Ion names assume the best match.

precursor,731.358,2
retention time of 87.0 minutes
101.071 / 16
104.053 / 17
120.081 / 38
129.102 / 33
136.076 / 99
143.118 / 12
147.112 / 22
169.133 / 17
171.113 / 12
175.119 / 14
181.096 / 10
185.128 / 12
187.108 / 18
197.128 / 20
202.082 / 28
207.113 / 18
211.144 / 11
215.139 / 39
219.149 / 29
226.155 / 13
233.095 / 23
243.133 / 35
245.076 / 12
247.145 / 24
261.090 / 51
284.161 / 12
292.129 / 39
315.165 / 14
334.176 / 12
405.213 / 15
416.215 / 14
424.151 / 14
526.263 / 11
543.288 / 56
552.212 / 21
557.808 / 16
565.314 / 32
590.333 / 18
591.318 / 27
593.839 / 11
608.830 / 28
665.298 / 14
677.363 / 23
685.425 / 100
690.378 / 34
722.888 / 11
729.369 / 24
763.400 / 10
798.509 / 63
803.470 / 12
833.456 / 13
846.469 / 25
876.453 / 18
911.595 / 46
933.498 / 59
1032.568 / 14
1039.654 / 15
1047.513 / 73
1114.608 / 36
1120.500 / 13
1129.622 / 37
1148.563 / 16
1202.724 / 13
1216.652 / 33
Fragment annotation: 543.288: y5, 729.369: y6, 1120.500: y9, 243.133: b2, 526.263: y5-NH3, 215.139: a2, 120.081: imm. F
Call: ELVDEFWPKANN - fairly high
Mods: none; Molecular formula: C67H96N16O21; Bonds covered: 4 of 11; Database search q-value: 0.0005; Observed mass: 1460.701 Da; Residues the ladder does not order: E1-L2, D4-F6, P8-N12
Probably mixed in: FVSPVSGVVTSVER, 2+, precursor 731.90. Ions: 175.119: y1, 247.145: b2, 334.176: b3, 690.378: y6, 846.469: y8, 933.498: y9, 1032.568: y10, 1129.622: y11, 1216.652: y12

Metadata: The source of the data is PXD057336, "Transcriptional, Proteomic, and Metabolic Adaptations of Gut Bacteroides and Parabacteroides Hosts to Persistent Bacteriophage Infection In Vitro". Digestion of the proteins employed trypsin. Instrument and fragmentation method: Orbitrap Exploris 480, HCD.